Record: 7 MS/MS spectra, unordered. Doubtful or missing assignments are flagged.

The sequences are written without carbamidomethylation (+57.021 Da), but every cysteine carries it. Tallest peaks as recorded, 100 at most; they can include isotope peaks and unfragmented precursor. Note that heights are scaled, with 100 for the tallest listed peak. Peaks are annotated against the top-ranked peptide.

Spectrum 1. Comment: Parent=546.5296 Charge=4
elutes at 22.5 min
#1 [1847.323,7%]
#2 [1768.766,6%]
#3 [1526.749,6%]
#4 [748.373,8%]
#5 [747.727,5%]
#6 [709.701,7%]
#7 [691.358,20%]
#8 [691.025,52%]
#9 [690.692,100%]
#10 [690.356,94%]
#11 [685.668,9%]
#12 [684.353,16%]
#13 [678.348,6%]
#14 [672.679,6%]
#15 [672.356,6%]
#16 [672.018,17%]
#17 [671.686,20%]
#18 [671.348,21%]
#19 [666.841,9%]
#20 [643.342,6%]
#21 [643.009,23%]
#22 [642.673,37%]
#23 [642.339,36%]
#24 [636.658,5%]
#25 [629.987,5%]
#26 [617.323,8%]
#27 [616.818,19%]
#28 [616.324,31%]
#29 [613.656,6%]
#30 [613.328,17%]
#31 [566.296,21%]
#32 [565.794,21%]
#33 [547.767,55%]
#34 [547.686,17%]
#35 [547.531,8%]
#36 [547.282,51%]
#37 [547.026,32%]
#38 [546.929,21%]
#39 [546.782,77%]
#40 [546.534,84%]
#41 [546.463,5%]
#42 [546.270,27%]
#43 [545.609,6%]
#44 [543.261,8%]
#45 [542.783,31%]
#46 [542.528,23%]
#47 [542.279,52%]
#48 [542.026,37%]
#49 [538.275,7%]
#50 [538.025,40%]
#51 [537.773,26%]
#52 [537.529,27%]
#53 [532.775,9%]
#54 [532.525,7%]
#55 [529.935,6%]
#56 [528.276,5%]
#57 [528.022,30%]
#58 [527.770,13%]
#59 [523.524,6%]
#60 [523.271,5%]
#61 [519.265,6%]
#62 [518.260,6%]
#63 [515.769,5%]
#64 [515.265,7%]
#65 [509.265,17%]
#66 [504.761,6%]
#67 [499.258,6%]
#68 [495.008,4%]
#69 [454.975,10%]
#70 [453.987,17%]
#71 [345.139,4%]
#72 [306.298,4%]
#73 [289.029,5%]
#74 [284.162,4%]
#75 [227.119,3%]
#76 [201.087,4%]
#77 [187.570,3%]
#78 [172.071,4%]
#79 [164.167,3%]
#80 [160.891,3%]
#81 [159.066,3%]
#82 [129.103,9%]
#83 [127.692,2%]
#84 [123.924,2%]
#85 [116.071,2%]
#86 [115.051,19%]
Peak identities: 515.265 (y9^2), 565.794 (y10^2 +T), 616.324 (y11^2 +T), 666.841 (y12^2 +T), 748.373 (y13^2 +Y), 499.258 (y13^3), 613.328 (y16^3 +TIK), 642.339 (y17^3 +S), 671.348 (y18^3 +S), 690.356 (y19^3 +G), 115.051 (b2 +GG), 172.071 (b3 +G), 129.103 (y1-18), 518.260 (b11-18^2), 542.026 (precursor-18^4), 542.279 (precursor-17^4), 546.534 (precursor^4), 515.769 (y9^2 M+1), 542.528 (precursor-17^4 M+1), 542.783 (precursor-17^4 M+2), 546.782 (precursor^4 M+1), 566.296 (y10^2 M+1), 642.673 (y17^3 M+1), 643.009 (y17^3 M+2), 643.342 (y17^3 M+3), 671.686 (y18^3 M+1), 672.018 (y18^3 M+2), 672.356 (y18^3 M+3), 690.692 (y19^3 M+1), 691.025 (y19^3 M+2), 691.358 (y19^3 M+3)
Proposed sequence: GGGSSTIKYTTTSSSSRKSYK
Posterior probability: 90%

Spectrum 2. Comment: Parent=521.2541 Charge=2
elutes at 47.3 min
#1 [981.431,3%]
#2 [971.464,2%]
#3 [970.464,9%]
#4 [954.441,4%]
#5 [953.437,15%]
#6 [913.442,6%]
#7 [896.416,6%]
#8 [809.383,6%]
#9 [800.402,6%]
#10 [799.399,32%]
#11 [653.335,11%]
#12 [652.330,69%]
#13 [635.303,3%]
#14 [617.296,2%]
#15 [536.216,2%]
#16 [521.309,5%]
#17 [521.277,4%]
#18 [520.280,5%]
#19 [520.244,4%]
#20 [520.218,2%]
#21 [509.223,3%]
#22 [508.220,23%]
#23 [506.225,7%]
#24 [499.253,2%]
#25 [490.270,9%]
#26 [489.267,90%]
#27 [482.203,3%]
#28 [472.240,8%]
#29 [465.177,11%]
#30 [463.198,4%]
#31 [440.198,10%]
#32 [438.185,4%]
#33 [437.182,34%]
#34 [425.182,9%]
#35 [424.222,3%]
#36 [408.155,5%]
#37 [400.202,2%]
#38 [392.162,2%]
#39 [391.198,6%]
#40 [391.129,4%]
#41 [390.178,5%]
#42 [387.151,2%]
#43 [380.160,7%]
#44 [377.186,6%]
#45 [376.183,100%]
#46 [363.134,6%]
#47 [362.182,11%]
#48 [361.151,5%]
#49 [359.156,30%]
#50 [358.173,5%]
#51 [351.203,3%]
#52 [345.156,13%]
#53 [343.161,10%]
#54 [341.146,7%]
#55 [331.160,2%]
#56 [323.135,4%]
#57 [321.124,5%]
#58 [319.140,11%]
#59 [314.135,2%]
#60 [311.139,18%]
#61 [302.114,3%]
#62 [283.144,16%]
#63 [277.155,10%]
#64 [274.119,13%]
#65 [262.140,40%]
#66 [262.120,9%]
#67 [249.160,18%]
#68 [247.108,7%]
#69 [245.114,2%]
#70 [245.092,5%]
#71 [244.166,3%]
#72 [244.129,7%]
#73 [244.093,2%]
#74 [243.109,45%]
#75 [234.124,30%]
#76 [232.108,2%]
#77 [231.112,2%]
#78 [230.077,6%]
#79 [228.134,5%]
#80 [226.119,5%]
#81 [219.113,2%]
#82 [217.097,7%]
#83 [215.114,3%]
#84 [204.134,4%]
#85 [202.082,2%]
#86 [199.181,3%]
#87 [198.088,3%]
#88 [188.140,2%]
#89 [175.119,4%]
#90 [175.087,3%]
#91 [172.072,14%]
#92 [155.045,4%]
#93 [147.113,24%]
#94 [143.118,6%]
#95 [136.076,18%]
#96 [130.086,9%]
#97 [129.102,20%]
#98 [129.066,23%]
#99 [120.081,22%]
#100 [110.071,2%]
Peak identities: 147.113 (y1 +K), 262.140 (y2 +D), 376.183 (y3 +N), 489.267 (y4 +I), 652.330 (y5 +Y), 799.399 (y6 +F), 400.202 (y6^2), 913.442 (y7 +N), 970.464 (y8 +G), 129.066 (b2 +AG), 243.109 (b3 +N), 390.178 (b4 +F), 129.102 (y1-18), 130.086 (y1-17), 244.129 (y2-18), 245.114 (y2-17), 358.173 (y3-18), 359.156 (y3-17), 472.240 (y4-17), 635.303 (y5-17), 391.198 (y6-18^2), 896.416 (y7-17), 953.437 (y8-17), 536.216 (b5-17), 215.114 (a3), 362.182 (a4), 172.072 (internal GN), 202.082 (internal ND-28), 228.134 (internal IN), 230.077 (internal ND), 234.124 (internal NF-28), 249.160 (internal YI-28), 262.120 (internal NF), 277.155 (internal YI), 283.144 (internal FY-28), 311.139 (internal FY), 319.140 (internal GNF), 343.161 (internal IND), 424.222 (internal FYI), 425.182 (internal NFY), 482.203 (internal GNFY), 506.225 (internal YIND), 120.081 (imm F), 136.076 (imm Y), 377.186 (y3 M+1), 490.270 (y4 M+1), 653.335 (y5 M+1), 800.402 (y6 M+1), 954.441 (y8-17 M+1), 971.464 (y8 M+1)
Proposed sequence: AGNFYINDK
Posterior probability: 99%

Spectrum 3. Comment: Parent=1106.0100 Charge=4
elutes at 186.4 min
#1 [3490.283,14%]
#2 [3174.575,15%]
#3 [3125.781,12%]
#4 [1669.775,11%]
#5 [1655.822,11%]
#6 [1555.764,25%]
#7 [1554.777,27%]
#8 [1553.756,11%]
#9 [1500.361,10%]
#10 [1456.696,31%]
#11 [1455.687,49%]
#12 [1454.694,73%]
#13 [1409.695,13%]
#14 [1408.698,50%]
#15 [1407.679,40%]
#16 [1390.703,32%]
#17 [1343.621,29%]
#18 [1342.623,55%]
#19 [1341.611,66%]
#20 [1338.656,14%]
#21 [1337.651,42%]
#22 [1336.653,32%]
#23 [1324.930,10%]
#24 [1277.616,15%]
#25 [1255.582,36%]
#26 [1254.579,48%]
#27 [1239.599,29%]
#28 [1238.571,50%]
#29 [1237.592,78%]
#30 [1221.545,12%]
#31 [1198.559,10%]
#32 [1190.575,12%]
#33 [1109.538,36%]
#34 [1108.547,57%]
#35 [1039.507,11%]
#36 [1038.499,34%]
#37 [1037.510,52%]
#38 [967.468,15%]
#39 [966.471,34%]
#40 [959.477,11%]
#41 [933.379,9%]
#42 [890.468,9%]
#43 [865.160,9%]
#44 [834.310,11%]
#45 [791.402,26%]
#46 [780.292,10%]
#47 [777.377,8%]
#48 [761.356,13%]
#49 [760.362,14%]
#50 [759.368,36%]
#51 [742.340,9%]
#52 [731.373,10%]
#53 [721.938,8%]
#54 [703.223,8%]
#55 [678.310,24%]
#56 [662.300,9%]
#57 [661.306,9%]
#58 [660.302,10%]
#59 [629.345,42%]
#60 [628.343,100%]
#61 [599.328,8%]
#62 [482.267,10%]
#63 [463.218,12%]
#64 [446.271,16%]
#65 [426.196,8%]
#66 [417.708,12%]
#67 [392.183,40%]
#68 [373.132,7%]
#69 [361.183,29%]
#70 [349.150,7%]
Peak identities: 446.271 (y4), 966.471 (y8), 1037.510 (y9 +A), 1108.547 (y10 +A), 1237.592 (y11 +E), 1336.653 (y12 +V), 1407.679 (y13 +A), 1554.777 (y14 +F), 417.708 (y7-18^2), 967.468 (y8 M+1), 1337.651 (y12 M+1), 1338.656 (y12 M+2)
Proposed sequence: TCEVDALKGTNESLERQMREM(+15.99)EENFAVEAANYQDTIGR
Posterior probability: 30%
Alternative assignments: TCEVDALKGTNESLERQM(+15.99)REMEENFAVEAANYQDTIGR - 30%

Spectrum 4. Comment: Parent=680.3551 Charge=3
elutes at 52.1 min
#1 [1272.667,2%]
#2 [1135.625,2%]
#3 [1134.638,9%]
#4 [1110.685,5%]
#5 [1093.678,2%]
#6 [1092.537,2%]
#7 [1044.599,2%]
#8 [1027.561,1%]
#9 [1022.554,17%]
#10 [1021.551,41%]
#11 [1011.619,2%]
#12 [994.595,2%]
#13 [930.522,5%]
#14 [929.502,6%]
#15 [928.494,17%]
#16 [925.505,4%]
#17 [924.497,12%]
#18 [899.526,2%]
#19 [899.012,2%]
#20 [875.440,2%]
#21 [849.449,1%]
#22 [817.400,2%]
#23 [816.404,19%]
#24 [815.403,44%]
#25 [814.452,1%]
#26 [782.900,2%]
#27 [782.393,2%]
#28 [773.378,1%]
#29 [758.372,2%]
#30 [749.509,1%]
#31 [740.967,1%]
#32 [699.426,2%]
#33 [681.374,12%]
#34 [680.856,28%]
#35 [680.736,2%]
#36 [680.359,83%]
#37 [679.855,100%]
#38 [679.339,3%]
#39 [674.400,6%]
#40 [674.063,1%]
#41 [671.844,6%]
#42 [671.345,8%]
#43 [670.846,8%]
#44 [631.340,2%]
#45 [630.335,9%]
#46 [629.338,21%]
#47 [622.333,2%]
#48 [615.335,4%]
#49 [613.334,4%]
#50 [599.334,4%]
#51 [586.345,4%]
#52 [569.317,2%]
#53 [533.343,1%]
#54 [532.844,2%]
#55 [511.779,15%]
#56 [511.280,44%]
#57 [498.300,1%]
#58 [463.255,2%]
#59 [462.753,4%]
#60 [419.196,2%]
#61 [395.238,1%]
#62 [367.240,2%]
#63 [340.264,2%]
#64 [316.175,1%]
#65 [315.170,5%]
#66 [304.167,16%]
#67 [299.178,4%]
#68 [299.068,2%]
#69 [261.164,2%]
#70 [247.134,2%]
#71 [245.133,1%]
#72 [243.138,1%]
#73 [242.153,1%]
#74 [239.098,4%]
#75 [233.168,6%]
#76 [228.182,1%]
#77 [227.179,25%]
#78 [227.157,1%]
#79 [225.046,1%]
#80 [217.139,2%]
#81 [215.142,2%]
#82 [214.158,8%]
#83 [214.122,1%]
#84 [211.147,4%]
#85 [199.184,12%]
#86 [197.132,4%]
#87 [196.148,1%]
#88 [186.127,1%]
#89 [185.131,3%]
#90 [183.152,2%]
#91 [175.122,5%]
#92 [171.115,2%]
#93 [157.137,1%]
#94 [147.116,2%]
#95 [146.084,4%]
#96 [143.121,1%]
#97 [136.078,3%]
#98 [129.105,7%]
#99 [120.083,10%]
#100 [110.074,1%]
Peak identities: 175.122 (y1 +R), 304.167 (y2 +E), 419.196 (y3 +D), 629.338 (y5 +PI), 315.170 (y5^2), 815.403 (y7 +GE), 928.494 (y8 +I), 1027.561 (y9 +V), 630.335 (y5 M+1), 631.340 (y5 M+2), 816.404 (y7 M+1), 817.400 (y7 M+2), 929.502 (y8 M+1)
Proposed sequence: PETLGRIMNVIGEPIDER
Posterior probability: 90%

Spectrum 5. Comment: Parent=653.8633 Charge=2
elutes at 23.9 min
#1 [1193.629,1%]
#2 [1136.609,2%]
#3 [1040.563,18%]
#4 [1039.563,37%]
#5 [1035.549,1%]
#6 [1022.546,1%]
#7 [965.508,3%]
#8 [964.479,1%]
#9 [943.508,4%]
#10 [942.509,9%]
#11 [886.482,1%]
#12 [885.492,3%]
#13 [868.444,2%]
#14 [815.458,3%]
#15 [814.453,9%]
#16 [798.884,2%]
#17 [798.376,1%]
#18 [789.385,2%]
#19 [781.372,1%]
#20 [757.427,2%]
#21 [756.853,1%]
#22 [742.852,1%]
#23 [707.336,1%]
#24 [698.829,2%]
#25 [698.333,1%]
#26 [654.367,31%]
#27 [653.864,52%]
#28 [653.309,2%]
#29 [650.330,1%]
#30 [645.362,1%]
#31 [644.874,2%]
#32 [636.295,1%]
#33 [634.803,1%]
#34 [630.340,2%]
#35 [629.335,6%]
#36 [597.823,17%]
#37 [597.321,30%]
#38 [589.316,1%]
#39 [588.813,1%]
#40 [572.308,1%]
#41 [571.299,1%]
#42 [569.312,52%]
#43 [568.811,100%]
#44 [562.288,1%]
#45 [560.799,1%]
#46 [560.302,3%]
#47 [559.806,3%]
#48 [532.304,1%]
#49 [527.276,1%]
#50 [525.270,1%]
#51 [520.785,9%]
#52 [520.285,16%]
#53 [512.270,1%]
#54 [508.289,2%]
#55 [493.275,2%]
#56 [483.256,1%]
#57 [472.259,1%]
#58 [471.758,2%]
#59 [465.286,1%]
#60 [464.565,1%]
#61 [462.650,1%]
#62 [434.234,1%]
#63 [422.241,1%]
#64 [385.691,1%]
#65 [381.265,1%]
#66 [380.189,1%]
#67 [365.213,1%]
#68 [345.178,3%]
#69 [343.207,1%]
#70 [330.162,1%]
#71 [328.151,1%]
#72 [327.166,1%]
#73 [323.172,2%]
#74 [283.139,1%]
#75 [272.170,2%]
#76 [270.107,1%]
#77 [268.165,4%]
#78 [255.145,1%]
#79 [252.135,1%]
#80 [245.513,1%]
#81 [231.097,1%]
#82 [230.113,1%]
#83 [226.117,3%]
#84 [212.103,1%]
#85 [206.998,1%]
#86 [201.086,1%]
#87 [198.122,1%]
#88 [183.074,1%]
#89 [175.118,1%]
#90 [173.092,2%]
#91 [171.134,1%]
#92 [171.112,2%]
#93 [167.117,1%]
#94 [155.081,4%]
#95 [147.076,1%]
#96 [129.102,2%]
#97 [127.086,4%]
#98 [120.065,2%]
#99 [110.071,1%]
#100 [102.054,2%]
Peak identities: 175.118 (y1 +R), 272.170 (y2 +P), 343.207 (y3 +A), 572.308 (y5 +TQ), 629.335 (y6 +G), 757.427 (y7 +K), 814.453 (y8 +G), 885.492 (y9 +A), 942.509 (y10 +G), 471.758 (y10^2), 1039.563 (y11 +P), 520.285 (y11^2), 1136.609 (y12 +P), 568.811 (y12^2), 1193.629 (y13 +G), 597.321 (y13^2), 171.112 (b2 +LG), 268.165 (b3 +P), 365.213 (b4 +P), 422.241 (b5 +G), 493.275 (b6 +A), 1035.549 (b12), 255.145 (y2-17), 1022.546 (y11-17), 559.806 (y12-18^2), 560.302 (y12-17^2), 588.813 (y13-17^2), 653.864 (precursor^2), 127.086 (internal GP-28), 155.081 (internal GP), 212.103 (internal TQ-18), 226.117 (internal PGA), 230.113 (internal TQ), 252.135 (internal GPP), 283.139 (internal PGAG), 323.172 (internal PPGA), 380.189 (internal PPGAG), 508.289 (internal PPGAGK), 472.259 (y10^2 M+1), 520.785 (y11^2 M+1), 560.799 (y12-17^2 M+1), 569.312 (y12^2 M+1), 589.316 (y13-17^2 M+1), 597.823 (y13^2 M+1), 630.340 (y6 M+1), 654.367 (precursor^2 M+1), 815.458 (y8 M+1), 943.508 (y10 M+1), 1040.563 (y11 M+1)
Proposed sequence: LGPPGAGKGTQAPR
Posterior probability: 99%

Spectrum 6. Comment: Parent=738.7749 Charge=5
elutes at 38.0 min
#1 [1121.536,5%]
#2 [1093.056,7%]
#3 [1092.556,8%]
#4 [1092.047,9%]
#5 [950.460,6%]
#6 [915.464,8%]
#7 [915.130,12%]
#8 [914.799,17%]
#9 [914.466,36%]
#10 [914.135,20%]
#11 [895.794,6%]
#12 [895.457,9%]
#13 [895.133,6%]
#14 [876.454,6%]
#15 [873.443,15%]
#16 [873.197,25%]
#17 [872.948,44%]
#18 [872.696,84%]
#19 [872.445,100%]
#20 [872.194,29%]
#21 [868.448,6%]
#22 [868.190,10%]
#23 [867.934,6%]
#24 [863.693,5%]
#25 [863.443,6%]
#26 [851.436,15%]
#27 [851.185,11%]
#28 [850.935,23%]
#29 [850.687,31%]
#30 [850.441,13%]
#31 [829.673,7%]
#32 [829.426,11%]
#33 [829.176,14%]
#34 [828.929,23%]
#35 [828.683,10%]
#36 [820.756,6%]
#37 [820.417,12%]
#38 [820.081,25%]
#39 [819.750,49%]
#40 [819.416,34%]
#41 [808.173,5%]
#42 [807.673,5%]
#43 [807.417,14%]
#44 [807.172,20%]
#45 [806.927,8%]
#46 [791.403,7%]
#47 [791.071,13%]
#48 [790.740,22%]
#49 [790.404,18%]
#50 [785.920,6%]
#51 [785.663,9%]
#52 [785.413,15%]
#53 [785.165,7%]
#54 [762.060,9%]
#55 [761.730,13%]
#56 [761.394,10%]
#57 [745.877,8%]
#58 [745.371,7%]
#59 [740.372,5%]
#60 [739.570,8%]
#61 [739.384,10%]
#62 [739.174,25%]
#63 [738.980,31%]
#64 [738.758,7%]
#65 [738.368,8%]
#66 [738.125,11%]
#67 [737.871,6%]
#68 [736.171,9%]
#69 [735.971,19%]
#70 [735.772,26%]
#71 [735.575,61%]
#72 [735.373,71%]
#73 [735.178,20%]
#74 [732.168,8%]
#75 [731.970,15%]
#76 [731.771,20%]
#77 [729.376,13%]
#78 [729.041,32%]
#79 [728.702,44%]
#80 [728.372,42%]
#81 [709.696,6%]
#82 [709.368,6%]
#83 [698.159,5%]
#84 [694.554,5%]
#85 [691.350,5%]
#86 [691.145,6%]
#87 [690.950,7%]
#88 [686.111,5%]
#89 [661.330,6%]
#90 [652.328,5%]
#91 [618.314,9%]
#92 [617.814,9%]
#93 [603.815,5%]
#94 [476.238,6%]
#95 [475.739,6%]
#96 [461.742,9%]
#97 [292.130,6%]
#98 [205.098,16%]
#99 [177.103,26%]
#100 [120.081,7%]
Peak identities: 709.368 (y20^3), 1092.047 (y21^2 +G), 728.372 (y21^3), 761.394 (y22^3 +V), 790.404 (y23^3 +S), 819.416 (y24^3 +S), 895.133 (y27^3 +GGL), 914.135 (y28^3 +G), 205.098 (b2 +GF), 292.130 (b3 +S), 950.460 (b10), 475.739 (b10^2), 1121.536 (b13 +GGG), 617.814 (b14^2 +L), 661.330 (b15^2 +S), 652.328 (b15-18^2), 745.371 (b17-18^2), 745.877 (b17-17^2), 177.103 (a2), 735.178 (precursor-18^5), 735.373 (precursor-17^5), 120.081 (imm F), 476.238 (b10^2 M+1), 618.314 (b14^2 M+1), 709.696 (y20^3 M+1), 728.702 (y21^3 M+1), 729.041 (y21^3 M+2), 729.376 (y21^3 M+3), 735.575 (precursor-17^5 M+1), 735.772 (precursor-17^5 M+2), 735.971 (precursor-17^5 M+3), 761.730 (y22^3 M+1), 762.060 (y22^3 M+2), 790.740 (y23^3 M+1), 791.071 (y23^3 M+2), 791.403 (y23^3 M+3), 819.750 (y24^3 M+1), 820.081 (y24^3 M+2), 820.417 (y24^3 M+3), 914.466 (y28^3 M+1), 914.799 (y28^3 M+2), 915.130 (y28^3 M+3), 1092.556 (y21^2 M+1), 1093.056 (y21^2 M+2)
Proposed sequence: GFSSSSGRAIGGGLSSVGGGSSTIKYTTTSSSSRKSYK
Posterior probability: 90%

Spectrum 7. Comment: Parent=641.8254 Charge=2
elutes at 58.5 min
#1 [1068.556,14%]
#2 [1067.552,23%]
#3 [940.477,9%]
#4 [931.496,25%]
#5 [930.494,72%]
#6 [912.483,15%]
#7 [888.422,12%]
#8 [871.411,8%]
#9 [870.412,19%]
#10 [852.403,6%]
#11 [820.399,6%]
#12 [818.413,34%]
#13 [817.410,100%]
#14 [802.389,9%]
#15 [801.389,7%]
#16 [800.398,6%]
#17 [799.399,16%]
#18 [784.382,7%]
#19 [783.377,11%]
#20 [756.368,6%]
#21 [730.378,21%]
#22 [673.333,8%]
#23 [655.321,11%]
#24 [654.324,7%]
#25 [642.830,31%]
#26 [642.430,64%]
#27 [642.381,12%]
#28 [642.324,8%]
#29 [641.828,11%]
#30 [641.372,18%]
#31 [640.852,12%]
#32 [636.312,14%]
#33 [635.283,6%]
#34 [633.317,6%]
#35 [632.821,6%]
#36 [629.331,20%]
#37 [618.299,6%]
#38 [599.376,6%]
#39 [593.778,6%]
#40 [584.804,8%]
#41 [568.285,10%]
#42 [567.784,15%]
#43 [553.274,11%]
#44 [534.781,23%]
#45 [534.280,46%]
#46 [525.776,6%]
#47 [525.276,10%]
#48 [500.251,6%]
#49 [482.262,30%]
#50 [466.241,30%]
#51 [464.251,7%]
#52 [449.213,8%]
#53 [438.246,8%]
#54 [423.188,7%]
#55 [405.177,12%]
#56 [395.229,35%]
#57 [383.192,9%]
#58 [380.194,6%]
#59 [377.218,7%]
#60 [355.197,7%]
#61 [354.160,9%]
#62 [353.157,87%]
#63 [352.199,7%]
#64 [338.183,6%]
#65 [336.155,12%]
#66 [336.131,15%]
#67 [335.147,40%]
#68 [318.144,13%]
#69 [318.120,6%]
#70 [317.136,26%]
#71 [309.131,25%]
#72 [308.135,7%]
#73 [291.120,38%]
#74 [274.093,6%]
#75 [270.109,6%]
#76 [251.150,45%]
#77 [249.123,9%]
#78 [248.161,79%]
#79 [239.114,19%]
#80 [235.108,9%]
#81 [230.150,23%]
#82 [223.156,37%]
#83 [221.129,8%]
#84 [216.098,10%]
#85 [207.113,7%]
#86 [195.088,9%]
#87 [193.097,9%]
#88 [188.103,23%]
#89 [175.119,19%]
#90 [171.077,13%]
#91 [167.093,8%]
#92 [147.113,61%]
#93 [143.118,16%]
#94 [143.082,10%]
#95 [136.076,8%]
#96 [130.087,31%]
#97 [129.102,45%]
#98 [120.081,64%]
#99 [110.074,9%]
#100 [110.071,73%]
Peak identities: 147.113 (y1 +K), 248.161 (y2 +T), 395.229 (y3 +F), 482.262 (y4 +S), 629.331 (y5 +F), 730.378 (y6 +T), 817.410 (y7 +S), 930.494 (y8 +L), 1067.552 (y9 +H), 534.280 (y9^2), 584.804 (y10^2 +T), 216.098 (b2 +NT), 353.157 (b3 +H), 466.241 (b4 +L), 553.274 (b5 +S), 654.324 (b6 +T), 801.389 (b7 +F), 888.422 (b8 +S), 129.102 (y1-18), 130.087 (y1-17), 230.150 (y2-18), 377.218 (y3-18), 464.251 (y4-18), 799.399 (y7-18), 912.483 (y8-18), 525.276 (y9-18^2), 335.147 (b3-18), 336.131 (b3-17), 449.213 (b4-17), 636.312 (b6-18), 783.377 (b7-18), 870.412 (b8-18), 188.103 (a2), 438.246 (a4), 632.821 (precursor-18^2), 633.317 (precursor-17^2), 641.828 (precursor^2), 207.113 (internal FS-28), 221.129 (internal TF-28), 223.156 (internal HL-28), 235.108 (internal FS), 239.114 (internal TH), 249.123 (internal TF), 251.150 (internal HL), 318.144 (internal STF-18), 336.155 (internal STF), 338.183 (internal HLS), 352.199 (internal THL), 423.188 (internal STFS), 110.071 (imm H), 120.081 (imm F), 354.160 (b3 M+1), 525.776 (y9-18^2 M+1), 534.781 (y9^2 M+1), 642.324 (precursor^2 M+1), 784.382 (b7-18 M+1), 800.398 (y7-18 M+1), 818.413 (y7 M+1), 871.411 (b8-18 M+1), 931.496 (y8 M+1), 1068.556 (y9 M+1)
Proposed sequence: NTHLSTFSFTK
Posterior probability: 99%

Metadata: The sample was sourced from Homo sapiens. MS/MS fragmentation: HCD.